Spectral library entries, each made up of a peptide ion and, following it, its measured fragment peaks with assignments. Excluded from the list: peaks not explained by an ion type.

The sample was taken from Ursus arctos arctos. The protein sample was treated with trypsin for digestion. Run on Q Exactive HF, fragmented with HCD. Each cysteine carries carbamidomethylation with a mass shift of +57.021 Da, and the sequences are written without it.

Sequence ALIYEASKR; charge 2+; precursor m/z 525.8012
(84.045;27) immonium E-18
(84.081;69) immonium K-17
(86.097;999) immonium L/I
(102.055;24) immonium E
(136.076;147) immonium Y
(157.133;483) a2
(175.119;178) y1
(185.128;441) b2
(249.159;138) int(IY-28)
(265.119;20) int(YE-28)
(277.154;47) int(IY)
(293.113;34) int(YE)
(298.212;100) b3
(377.198;115) y6^2
(390.245;59) y3
(433.740;125) y7^2
(490.285;25) y8^2
(736.366;35) y6-17
(753.389;783) y6
(866.473;316) y7
Confidence: almost certain, 99%

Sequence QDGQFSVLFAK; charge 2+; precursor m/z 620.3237
(86.097;999) immonium L/I
(101.072;204) a1
(120.081;541) immonium F
(129.102;623) y1-18
(130.087;297) y1-17
(147.113;474) y1
(185.165;79) int(VL-28)
(186.088;114) int(GQ)
(201.124;140) y2-17
(213.160;82) int(VL)
(218.150;310) y2
(227.066;104) b2-17
(283.105;115) b3-18
(301.113;227) b3
(365.218;273) y3
(412.145;193) b4-17
(478.303;195) y4
(559.213;81) b5-17
(611.316;186) p-18^2
(664.402;255) y6
(744.334;103) b7-18
(857.414;149) b8-18
Confidence: almost certain, 99%

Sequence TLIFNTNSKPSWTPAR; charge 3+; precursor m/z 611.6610
(175.119;111) y1
(187.144;959) a2
(215.139;445) b2
(216.098;80) int(NT)
(216.135;54) int(SK)
(233.165;122) int(IF-28)
(261.160;56) int(IF)
(262.119;70) int(FN)
(326.181;41) y3-17
(328.225;45) b3
(343.210;123) y3
(444.257;85) y4
(622.823;60) y11^2
(630.332;46) y5
(670.844;37) y12-18^2
(671.336;65) y12-17^2
(679.847;141) y12^2
(717.371;66) y6
(744.871;64) y13-17^2
(753.380;274) y13^2
(801.407;55) y14-17^2
(809.923;182) y14^2
(814.422;999) y7
(942.519;105) y8
(1029.549;110) y9
(1143.593;97) y10
(1244.638;69) y11
(1358.688;42) y12
Confidence: almost certain, 99%

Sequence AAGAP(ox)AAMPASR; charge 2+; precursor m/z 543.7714
(115.087;84) a2
(141.102;39) int(PA-28)
(143.082;155) b2
(157.098;73) int(AP(ox)-28)
(169.097;93) int(PA)
(175.119;76) y1
(185.092;99) int(AP(ox))
(200.103;667) b3
(243.145;225) a4
(256.129;116) int(AP(ox)A)
(271.140;113) b4
(408.705;320) y8^2
(413.216;41) y4-17
(430.241;227) y4
(526.260;50) b7
(561.281;98) y5
(632.318;183) y6
(703.357;90) y7
(816.404;999) y8
(944.462;82) y10
Confidence: highly likely, 95%